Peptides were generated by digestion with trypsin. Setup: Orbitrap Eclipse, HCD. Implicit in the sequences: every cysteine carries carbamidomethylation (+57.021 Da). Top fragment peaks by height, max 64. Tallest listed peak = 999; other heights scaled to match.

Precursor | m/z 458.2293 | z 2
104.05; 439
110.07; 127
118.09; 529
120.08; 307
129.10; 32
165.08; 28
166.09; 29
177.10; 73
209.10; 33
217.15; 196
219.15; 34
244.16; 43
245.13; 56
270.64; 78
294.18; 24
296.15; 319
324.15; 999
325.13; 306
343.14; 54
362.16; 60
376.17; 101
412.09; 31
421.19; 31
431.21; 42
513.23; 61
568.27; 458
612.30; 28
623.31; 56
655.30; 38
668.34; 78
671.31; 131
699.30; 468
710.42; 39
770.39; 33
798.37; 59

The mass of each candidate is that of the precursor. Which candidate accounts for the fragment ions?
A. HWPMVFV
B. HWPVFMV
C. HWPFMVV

(C)

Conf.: probable, 95%
Marked peaks: 324.15 = b2; 118.09 = y1; 699.30 = b5; 568.27 = b4; 104.05 = imm(M); 296.15 = a2; 120.08 = imm(F); 217.15 = y2; 671.31 = a5; 110.07 = imm(H); 376.17 = int PFM; 798.37 = b6; 245.13 = int PF; 431.21 = int WPF